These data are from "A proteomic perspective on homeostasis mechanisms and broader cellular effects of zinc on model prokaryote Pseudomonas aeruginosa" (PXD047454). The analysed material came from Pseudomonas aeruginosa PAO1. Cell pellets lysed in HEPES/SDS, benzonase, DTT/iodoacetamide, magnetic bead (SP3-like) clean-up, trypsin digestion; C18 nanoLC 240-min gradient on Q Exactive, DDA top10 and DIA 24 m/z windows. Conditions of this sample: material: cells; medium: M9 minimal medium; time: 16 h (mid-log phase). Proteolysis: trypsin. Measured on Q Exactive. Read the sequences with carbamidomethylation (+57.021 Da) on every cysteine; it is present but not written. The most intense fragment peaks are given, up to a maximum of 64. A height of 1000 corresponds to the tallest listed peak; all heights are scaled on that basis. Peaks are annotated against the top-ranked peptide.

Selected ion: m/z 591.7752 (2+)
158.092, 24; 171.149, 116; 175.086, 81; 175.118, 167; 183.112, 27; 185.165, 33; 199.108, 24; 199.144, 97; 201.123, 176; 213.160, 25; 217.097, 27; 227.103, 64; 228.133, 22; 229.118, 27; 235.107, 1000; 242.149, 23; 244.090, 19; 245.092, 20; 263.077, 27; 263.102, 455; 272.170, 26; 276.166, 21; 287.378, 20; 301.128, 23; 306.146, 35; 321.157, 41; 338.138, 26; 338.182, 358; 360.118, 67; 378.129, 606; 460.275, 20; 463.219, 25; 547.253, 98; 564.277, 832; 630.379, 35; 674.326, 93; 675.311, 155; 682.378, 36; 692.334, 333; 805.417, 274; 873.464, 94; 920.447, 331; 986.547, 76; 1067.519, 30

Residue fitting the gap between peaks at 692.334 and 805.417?
The interval measures 113.083 and matches leucine or isoleucine (L/I), residue mass 113.084.

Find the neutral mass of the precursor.
It is 1181.536 Da, since (m/z − 1.00728) × 2 gives that value.

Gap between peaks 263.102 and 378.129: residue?
It works out to 115.027, which fits aspartate (D) (residue mass 115.027).

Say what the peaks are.
y1 175.118, y2 338.182, y4 564.277, y5 692.334, y6 805.417, y7 920.447, y8 1067.519, b2 263.102, b3 378.129, y1-NH3 158.092, y2-NH3 321.157, y4-NH3 547.253, y5-H2O 674.326, y5-NH3 675.311, b2-H2O 245.092, b3-H2O 360.118, a2 235.107, PE-CO internal 199.108, DI-CO internal 201.123, PE internal 227.103, DI internal 229.118, IQ internal 242.149

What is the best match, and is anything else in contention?
DFDIQPEYR (99%)

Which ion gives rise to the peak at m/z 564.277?
The ion at m/z 564.277 is y4, corresponding to the last 4 residues (PEYR), charge 1+.

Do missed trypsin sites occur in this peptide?
None present.

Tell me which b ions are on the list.
b2 and b3.